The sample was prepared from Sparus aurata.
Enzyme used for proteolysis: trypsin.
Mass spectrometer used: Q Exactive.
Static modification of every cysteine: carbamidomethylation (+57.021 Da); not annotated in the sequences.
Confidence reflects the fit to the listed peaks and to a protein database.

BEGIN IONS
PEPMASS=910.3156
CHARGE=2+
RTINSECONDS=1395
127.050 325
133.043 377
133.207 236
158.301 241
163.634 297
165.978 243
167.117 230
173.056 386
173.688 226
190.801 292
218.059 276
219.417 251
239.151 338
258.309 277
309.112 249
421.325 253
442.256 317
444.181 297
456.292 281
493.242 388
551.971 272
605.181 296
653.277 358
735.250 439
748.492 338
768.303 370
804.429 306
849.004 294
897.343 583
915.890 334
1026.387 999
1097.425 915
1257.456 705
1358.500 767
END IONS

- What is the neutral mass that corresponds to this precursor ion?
  Taking the proton mass 1.00728 off the m/z and then multiplying by 2 gives 1818.617 Da.

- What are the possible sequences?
  GDECTCAEEDCSMQK
Est. probability: 0.99

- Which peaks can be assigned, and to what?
  1026.39 y8+
1097.43 y9+
1358.50 y11+
1257.46 y10+
897.34 y7+
493.24 y4+
173.06 b2+
133.04 C(cam) immonium
768.30 y6+
653.28 y5+

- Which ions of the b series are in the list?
  b2.

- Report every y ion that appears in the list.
  y4, y5, y6, y7, y8, y9, y10 and y11.

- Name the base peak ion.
  It is y8+ at m/z 1026.387: the last 8 residues (EEDCSMQK), charge 1+.

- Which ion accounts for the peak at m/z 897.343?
  m/z 897.343 = y7+; the last 7 residues (EDCSMQK), charge 1+.